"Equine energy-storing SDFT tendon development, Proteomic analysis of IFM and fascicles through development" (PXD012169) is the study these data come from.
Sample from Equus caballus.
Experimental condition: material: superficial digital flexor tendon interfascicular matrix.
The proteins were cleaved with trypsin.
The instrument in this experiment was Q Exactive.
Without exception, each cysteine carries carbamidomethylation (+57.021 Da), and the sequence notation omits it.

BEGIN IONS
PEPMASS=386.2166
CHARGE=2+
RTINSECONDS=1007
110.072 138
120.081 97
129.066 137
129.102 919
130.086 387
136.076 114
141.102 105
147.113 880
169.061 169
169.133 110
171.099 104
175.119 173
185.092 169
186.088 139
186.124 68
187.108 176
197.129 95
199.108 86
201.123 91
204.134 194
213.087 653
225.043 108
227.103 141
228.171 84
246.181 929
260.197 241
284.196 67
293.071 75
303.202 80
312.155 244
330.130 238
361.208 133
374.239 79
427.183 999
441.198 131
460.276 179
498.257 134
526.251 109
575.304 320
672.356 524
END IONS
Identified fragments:
147.11: y(1)
246.18: y(2)
361.21: y(3)
460.28: y(4)
575.30: y(5)
672.36: y(6)
197.13: b(2)
312.16: b(3)
526.25: b(5)
129.10: y(1)-H2O
130.09: y(1)-NH3
228.17: y(2)-H2O
169.13: a(2)
498.26: a(5)
330.13: int. DVD
427.18: int. PDVD
Plausible peptides:
1. VPDVDVK | high, 99%
Calculated mass: 770.4174 Da
Precursor mass error: +1.6 ppm
Share of listed intensity explained: 64%
Backbone bonds with an ion: 6 of 6
Measured neutral mass: 770.419 Da